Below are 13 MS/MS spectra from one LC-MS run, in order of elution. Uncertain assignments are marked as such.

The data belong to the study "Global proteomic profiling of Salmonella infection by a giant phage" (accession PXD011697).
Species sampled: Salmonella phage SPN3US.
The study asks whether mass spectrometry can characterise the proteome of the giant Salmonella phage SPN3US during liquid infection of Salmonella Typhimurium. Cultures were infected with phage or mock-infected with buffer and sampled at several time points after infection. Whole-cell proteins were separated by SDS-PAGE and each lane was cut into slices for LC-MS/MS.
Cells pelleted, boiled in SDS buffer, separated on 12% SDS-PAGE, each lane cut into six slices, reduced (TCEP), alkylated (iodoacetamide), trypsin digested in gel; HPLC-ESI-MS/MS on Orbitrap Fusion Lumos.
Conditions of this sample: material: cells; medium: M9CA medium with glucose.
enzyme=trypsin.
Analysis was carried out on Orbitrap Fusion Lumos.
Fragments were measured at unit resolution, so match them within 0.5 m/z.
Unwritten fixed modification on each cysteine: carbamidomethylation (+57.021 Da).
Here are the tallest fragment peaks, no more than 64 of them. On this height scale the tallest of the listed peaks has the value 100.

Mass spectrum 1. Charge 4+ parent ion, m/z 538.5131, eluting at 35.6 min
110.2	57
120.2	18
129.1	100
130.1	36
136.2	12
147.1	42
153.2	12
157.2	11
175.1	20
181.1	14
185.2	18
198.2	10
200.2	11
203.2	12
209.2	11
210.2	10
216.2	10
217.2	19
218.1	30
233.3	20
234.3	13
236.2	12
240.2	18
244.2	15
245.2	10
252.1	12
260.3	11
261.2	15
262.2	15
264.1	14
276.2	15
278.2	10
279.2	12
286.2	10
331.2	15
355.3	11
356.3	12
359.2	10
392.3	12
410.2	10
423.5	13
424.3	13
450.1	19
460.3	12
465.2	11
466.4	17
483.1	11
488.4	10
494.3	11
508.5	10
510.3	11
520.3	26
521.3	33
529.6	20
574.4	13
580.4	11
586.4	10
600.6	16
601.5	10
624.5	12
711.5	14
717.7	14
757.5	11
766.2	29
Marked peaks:
* 147.1 = y1
* 218.1 = y2
* 331.2 = y3
* 460.3 = y4
* 574.4 = y5
* 520.3 = y9++
* 624.5 = y11++
* 717.7 = y13++
* 766.2 = y14++
* 359.2 = b6++
* 129.1 = y1-H2O
* 711.5 = y6 or b13-H2O++
* 110.2 = immonium H
Candidates, best first:
1. M(+15.99)NTEKPSVAHNVDHNEIAK via the M+1 peak, secure
Theoretical neutral mass: 2149.0222 Da
Bonds covered: 9 of 18
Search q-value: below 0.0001
Neutral mass: 2150.023 Da (M+1 peak)

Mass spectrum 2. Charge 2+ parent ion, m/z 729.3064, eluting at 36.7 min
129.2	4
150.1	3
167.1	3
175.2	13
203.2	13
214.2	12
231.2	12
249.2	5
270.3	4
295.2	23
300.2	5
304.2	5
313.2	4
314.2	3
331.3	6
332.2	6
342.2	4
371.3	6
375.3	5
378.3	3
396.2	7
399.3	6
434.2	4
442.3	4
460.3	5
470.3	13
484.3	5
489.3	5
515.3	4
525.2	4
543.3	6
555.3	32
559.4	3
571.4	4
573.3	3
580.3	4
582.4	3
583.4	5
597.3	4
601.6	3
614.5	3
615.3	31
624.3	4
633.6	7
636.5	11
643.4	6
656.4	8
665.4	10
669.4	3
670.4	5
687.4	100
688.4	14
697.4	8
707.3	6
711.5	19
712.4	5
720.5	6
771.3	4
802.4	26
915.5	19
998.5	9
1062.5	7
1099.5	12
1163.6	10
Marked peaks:
* 175.2 = y1
* 304.2 = y2
* 375.3 = y3
* 489.3 = y4
* 687.4 = y6
* 802.4 = y7
* 915.5 = y8
* 1062.5 = y9
* 1163.6 = y10
* 582.4 = y10++
* 295.2 = b2
* 396.2 = b3
* 543.3 = b4
* 656.4 = b5
* 771.3 = b6
* 669.4 = y6-H2O
* 670.4 = y6-NH3
* 378.3 = b3-H2O
* 525.2 = b4-H2O
* 515.3 = a4
* 720.5 = p-H2O++
* 688.4 = y6 isotope
Candidates, best first:
1. MM(+31.99)TM(+15.99)LDPTNAER, uncertain
2. M(+31.99)MTM(+15.99)LDPTNAER, outside chance
Positional isomers that this scan does not fully resolve.
Neutral mass: 1456.598 Da

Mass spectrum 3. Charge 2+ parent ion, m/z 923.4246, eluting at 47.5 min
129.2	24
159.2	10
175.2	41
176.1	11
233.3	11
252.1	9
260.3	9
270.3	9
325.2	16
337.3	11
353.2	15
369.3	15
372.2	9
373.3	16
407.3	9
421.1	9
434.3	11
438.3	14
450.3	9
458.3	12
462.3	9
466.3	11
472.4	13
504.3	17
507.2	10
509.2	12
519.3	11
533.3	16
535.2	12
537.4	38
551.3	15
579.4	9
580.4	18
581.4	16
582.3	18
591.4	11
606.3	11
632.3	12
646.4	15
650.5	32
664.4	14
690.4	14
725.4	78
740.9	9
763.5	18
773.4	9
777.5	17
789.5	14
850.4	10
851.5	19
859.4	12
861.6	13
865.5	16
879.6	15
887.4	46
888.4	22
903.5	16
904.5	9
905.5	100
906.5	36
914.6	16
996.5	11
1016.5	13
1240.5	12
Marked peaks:
* 175.2 = y1
* 458.3 = y4
* 996.5 = y8
* 372.2 = b3
* 535.2 = b4
* 606.3 = b5
* 507.2 = a4
* 159.2 = immonium W
Candidates, best first:
1. KGWYAAATYCNTPEGR via the M+1 peak, uncertain
Neutral mass: 1844.835 Da (M+1 peak)

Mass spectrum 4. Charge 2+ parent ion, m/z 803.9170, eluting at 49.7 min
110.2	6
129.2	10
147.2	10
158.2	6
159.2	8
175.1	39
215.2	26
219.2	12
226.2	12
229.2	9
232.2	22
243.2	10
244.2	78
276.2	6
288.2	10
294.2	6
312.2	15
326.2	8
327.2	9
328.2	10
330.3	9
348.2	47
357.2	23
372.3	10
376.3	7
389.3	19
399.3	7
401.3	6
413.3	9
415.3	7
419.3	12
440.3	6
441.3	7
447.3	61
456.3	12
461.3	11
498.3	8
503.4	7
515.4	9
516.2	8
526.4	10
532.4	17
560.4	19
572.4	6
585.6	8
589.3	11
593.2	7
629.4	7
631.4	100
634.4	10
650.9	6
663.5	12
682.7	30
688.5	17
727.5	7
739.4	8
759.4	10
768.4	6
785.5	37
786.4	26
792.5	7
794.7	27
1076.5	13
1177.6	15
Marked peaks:
* 175.1 = y1
* 288.2 = y2
* 389.3 = y3
* 526.4 = y4
* 792.5 = y6
* 1076.5 = y9
* 1177.6 = y10
* 589.3 = y10++
* 243.2 = b2
* 330.3 = b3
* 158.2 = y1-NH3
* 372.3 = y3-NH3
* 312.2 = b3-H2O
* 215.2 = a2
* 401.3 = a4
* 794.7 = p-H2O++
* 110.2 = immonium H
Candidates, best first:
1. EISVTGNIEHHTLR via the M+1 peak, probable
Theoretical neutral mass: 1604.8271 Da
Bonds covered: 9 of 13
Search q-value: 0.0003
From protein: Putative DNA-directed RNA polymerase beta subunit 5 (SPN3US_0241, G5DEY4)
Protein's organism: Salmonella phage
Neutral mass: 1605.819 Da (M+1 peak)

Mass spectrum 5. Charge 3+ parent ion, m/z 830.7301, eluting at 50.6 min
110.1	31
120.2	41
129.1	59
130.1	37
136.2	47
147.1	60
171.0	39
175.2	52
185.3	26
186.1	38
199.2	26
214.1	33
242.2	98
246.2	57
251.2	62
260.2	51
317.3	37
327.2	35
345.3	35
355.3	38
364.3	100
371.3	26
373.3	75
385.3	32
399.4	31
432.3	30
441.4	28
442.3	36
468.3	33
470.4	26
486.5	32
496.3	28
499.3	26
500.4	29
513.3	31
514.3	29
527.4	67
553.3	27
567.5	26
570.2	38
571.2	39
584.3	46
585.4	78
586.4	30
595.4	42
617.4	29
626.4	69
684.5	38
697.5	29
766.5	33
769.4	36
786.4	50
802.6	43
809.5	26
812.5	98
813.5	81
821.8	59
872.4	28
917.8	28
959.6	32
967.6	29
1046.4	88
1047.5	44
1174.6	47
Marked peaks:
* 147.1 = y1
* 246.2 = y2
* 769.4 = y6
* 186.1 = b2
* 917.8 = b17++
* 967.6 = b18++
* 129.1 = y1-H2O
* 470.4 = b5-NH3
* 110.1 = immonium H
* 120.2 = immonium F
* 136.2 = immonium Y
Candidates, best first:
1. KGTVTVYDSQGNAHDM(+15.99)NVYFVK via the M+1 peak, uncertain
Neutral mass: 2489.168 Da (M+1 peak)

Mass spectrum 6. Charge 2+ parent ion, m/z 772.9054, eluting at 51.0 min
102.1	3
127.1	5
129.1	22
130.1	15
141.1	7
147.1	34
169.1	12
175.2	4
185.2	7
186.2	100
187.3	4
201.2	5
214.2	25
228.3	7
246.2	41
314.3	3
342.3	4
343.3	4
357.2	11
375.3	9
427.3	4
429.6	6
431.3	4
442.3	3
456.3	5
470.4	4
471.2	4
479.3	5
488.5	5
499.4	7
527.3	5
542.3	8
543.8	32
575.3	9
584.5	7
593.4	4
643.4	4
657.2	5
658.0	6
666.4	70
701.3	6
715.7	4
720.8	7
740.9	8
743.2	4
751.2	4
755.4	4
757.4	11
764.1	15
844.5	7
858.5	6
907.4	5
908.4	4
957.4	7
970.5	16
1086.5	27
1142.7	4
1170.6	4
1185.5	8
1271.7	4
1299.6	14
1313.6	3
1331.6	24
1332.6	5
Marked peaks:
* 147.1 = y1
* 246.2 = y2
* 375.3 = y3
* 575.3 = y5
* 844.5 = y8
* 1331.6 = y12
* 666.4 = y12++
* 214.2 = b2
* 701.3 = b6
* 970.5 = b9
* 1170.6 = b11
* 1299.6 = b12
* 129.1 = y1-H2O
* 357.2 = y3-H2O
* 456.3 = y4-H2O
* 1313.6 = y12-H2O
* 527.3 = b5-H2O
* 186.2 = a2
* 1142.7 = a11
* 1271.7 = a12
* 764.1 = p-H2O++
* 1332.6 = y12 isotope
Candidates, best first:
1. NVPSFRPGDTVEVK, secure
Theoretical neutral mass: 1543.7995 Da
Bonds covered: 6 of 13
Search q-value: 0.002
Neutral mass: 1543.796 Da

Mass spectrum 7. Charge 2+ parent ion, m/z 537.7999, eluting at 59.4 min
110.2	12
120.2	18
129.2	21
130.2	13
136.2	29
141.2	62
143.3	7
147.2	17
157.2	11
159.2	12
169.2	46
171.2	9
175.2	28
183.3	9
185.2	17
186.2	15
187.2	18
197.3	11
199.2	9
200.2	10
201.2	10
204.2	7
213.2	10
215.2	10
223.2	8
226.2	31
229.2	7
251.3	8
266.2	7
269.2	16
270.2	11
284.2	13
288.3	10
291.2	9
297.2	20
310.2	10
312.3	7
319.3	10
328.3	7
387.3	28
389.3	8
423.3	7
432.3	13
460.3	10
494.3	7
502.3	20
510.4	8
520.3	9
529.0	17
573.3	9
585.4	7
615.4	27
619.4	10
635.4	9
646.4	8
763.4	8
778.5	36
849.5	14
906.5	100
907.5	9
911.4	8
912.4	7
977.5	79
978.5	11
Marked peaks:
* 175.2 = y1
* 288.3 = y2
* 387.3 = y3
* 502.3 = y4
* 615.4 = y5
* 778.5 = y6
* 849.5 = y7
* 906.5 = y8
* 977.5 = y9
* 169.2 = b2
* 226.2 = b3
* 297.2 = b4
* 460.3 = b5
* 573.3 = b6
* 157.2 = y1-H2O
* 141.2 = a2
* 269.2 = a4
* 432.3 = a5
* 529.0 = p-H2O++
* 136.2 = immonium Y
* 907.5 = y8 isotope
* 978.5 = y9 isotope
Candidates, best first:
1. PAGAYLDVLR, secure
Theoretical neutral mass: 1073.5869 Da
Bonds covered: 9 of 9
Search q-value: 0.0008
Neutral mass: 1073.585 Da

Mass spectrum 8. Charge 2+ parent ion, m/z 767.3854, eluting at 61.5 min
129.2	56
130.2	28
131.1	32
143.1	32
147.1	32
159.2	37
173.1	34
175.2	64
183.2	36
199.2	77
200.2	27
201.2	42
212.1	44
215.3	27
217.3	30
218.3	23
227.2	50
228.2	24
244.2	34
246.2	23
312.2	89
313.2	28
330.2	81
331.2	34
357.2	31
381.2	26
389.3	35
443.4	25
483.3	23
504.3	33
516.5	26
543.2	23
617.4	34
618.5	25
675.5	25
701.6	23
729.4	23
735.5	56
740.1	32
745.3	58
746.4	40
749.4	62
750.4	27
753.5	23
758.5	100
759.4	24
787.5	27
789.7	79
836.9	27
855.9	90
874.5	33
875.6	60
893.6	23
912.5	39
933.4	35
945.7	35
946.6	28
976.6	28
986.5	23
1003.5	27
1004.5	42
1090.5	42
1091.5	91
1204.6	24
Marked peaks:
* 175.2 = y1
* 389.3 = y3
* 504.3 = y4
* 617.4 = y5
* 875.6 = y7
* 1004.5 = y8
* 1091.5 = y9
* 1204.6 = y10
* 201.2 = b2
* 330.2 = b3
* 443.4 = b4
* 729.4 = y6-NH3
* 986.5 = y8-H2O
* 183.2 = b2-H2O
* 312.2 = b3-H2O
* 173.1 = a2
* 758.5 = p-H2O++
Candidates, best first:
1. ISELSEEQ(+0.98)IDTLR, probable
Theoretical neutral mass: 1532.7570 Da
Bonds covered: 9 of 12
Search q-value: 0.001
Neutral mass: 1532.756 Da

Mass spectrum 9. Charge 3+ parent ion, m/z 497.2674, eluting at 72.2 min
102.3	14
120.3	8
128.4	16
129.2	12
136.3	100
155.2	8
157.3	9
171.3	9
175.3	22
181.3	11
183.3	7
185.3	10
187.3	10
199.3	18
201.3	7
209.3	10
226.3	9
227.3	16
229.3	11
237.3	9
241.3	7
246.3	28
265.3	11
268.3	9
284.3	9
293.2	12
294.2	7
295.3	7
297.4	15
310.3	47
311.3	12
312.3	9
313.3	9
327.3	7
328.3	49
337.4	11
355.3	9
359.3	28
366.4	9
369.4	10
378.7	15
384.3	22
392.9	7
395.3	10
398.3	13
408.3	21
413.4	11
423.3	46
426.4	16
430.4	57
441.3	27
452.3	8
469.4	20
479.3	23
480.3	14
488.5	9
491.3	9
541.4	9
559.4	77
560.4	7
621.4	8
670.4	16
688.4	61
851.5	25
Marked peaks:
* 175.3 = y1
* 246.3 = y2
* 359.3 = y3
* 430.4 = y4
* 559.4 = y5
* 688.4 = y6
* 851.5 = y7
* 426.4 = y7++
* 227.3 = b2
* 328.3 = b3
* 441.3 = b4
* 541.4 = y5-H2O
* 310.3 = b3-H2O
* 423.3 = b4-H2O
* 621.4 = b6-H2O
* 392.9 = b7-H2O++
* 199.3 = a2
* 413.4 = y4-NH3 or a4
* 136.3 = immonium Y
* 560.4 = y5 isotope
Candidates, best first:
1. (+42.01)-LATLPTYEEAIAR, probable
Theoretical neutral mass: 1488.7824 Da
Bonds covered: 10 of 12
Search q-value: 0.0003
Neutral mass: 1488.780 Da

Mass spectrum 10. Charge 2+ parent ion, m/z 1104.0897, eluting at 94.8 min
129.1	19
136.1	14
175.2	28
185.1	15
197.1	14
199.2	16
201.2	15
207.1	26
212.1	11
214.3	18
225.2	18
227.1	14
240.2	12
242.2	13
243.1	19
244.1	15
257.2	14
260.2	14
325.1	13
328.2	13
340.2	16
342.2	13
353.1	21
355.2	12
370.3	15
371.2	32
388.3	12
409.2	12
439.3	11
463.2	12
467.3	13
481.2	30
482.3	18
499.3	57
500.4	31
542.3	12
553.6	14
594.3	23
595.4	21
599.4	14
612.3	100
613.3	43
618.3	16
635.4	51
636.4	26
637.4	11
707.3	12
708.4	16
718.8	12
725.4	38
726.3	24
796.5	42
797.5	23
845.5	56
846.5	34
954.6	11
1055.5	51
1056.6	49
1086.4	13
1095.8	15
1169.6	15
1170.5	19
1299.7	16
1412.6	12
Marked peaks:
* 175.2 = y1
* 467.3 = y3
* 635.4 = y5
* 845.5 = y7
* 1055.5 = y9
* 1169.6 = y10
* 243.1 = b2
* 371.2 = b3
* 499.3 = b4
* 612.3 = b5
* 725.4 = b6
* 796.5 = b7
* 618.3 = y5-NH3
* 225.2 = b2-H2O
* 353.1 = b3-H2O
* 481.2 = b4-H2O
* 594.3 = b5-H2O
* 707.3 = b6-H2O
* 708.4 = b6-NH3
* 136.1 = immonium Y
* 613.3 = b5 isotope
* 636.4 = y5 isotope
* 797.5 = b7 isotope
* 846.5 = y7 isotope
Candidates, best first:
1. (+42.01)-EAQQLLALENPLPLPAYER, probable
Theoretical neutral mass: 2206.1634 Da
Bonds covered: 12 of 18
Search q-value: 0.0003
Neutral mass: 2206.165 Da

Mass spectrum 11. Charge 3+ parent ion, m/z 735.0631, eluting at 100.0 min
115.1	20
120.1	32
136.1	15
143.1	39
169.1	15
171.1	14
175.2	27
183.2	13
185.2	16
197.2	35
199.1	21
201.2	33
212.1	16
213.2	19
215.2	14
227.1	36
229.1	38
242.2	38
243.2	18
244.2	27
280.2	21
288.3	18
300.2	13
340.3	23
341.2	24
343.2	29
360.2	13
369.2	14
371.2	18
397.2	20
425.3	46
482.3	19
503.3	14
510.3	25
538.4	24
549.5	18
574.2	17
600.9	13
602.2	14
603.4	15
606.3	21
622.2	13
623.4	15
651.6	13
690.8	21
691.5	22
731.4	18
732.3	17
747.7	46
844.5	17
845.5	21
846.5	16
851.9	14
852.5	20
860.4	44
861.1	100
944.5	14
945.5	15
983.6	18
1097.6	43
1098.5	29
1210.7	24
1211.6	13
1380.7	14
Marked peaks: none
Candidates, best first: unknown
Neutral mass: 2202.167 Da

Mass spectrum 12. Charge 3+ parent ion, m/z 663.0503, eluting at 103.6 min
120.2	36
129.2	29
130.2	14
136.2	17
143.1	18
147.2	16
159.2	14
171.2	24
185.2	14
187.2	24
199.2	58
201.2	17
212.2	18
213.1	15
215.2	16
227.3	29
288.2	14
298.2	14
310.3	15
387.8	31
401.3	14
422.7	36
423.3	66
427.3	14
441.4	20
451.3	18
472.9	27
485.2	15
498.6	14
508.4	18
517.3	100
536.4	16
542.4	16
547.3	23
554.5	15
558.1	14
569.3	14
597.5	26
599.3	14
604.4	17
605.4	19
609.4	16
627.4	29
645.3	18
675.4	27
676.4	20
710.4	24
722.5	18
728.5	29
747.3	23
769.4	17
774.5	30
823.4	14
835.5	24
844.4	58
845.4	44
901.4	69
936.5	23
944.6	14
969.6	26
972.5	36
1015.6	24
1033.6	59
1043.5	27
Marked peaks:
* 147.2 = y1
* 722.5 = y6
* 835.5 = y7
* 936.5 = y8
* 1033.6 = y9
* 517.3 = y9++
* 227.3 = b2
* 441.4 = b4
* 554.5 = b5
* 129.2 = y1-H2O
* 423.3 = b4-H2O
* 536.4 = b5-H2O
* 823.4 = b8-H2O
* 199.2 = a2
Candidates, best first:
1. LIITITEGIPTLDM(+15.99)LTVK, probable
Theoretical neutral mass: 1986.1323 Da
Bonds covered: 8 of 17
Neutral mass: 1986.129 Da

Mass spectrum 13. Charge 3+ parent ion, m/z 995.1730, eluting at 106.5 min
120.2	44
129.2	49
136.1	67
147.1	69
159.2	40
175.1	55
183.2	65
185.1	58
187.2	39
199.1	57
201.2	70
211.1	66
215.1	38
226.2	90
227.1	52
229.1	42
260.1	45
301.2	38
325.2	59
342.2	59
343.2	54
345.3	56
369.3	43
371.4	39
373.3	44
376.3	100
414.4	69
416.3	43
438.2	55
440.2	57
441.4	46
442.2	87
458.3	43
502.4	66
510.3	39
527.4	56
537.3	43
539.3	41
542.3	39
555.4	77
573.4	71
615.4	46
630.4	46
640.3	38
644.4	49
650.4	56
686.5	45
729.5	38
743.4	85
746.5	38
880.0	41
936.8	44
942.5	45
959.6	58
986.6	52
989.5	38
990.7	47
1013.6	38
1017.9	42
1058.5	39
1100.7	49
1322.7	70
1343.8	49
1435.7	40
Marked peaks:
* 147.1 = y1
* 260.1 = y2
* 373.3 = y3
* 502.4 = y4
* 573.4 = y5
* 686.5 = y6
* 1013.6 = y9
* 1100.7 = y10
* 1343.8 = y13
* 229.1 = b2
* 458.3 = b4
* 1058.5 = b9
* 650.4 = b11++
* 129.2 = y1-H2O
* 201.2 = a2
* 942.5 = y8 or b17++
* 989.5 = p-H2O+++
Candidates, best first:
1. (+42.01)-SVNDVKEDEQILDIGDASAQQLAEILK, probable
Theoretical neutral mass: 2982.5033 Da
Bonds covered: 13 of 26
Neutral mass: 2982.497 Da